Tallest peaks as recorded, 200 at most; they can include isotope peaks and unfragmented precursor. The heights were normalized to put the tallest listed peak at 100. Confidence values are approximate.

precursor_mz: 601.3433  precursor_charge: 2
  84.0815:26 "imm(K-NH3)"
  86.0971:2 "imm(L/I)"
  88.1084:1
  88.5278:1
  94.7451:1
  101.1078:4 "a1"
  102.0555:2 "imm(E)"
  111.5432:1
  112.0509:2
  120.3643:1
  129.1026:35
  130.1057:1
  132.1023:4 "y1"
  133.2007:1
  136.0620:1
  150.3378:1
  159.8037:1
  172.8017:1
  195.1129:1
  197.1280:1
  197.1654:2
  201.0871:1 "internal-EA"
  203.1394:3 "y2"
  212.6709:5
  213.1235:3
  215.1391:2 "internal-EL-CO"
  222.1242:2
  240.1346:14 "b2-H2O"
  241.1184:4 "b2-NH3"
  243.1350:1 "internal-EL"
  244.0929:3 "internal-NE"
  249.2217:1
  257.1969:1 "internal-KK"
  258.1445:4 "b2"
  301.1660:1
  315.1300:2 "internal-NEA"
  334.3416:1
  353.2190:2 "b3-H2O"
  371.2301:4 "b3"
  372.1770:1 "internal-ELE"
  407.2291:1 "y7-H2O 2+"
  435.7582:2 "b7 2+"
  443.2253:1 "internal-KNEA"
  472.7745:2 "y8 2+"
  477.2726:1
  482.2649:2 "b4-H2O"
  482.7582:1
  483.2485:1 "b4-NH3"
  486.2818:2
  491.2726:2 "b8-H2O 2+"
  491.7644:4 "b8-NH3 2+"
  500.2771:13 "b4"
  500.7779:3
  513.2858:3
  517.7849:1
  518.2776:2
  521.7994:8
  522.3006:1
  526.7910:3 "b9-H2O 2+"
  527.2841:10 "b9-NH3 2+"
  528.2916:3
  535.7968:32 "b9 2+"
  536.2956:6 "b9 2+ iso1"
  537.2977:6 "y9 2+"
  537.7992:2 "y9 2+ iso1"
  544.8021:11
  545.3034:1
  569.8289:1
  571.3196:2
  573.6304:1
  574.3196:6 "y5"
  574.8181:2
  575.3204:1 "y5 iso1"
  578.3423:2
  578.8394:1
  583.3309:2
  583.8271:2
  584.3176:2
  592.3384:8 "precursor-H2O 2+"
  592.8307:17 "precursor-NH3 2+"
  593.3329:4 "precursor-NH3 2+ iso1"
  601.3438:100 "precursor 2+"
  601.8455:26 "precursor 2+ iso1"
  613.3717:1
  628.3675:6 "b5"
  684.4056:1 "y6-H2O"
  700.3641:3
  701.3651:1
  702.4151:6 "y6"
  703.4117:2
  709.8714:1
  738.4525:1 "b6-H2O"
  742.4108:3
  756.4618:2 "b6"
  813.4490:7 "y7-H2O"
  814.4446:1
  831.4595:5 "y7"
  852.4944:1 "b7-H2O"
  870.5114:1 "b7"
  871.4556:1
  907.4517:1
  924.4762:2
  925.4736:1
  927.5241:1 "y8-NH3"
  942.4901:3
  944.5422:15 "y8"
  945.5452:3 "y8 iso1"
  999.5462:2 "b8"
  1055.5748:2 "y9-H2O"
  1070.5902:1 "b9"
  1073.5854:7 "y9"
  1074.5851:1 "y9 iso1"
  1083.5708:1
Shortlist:
#1 KELEKKNEAL, 0.99
Chemical formula: C52H92N14O18 | Calculated monoisotopic mass: 1200.6714 Da | Matched intensity: 74% | Bond coverage: 9 of 9 | Protein: Cyclic AMP-dependent transcription factor ATF-4 (ATF4, P18848) | Location: 311-320 | Organism: Homo sapiens | Order taken from the database: none

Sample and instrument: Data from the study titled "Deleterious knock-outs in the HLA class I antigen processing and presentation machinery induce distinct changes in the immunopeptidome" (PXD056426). Sample origin: Homo sapiens. The sample: strain: HAP1; material: cultured cells; extract: HLA class I immunopeptides (W6/32 immunoprecipitation). These are peptides measured without any protease digest. Tandem mass spectra were obtained on Q Exactive HF by means of HCD fragmentation.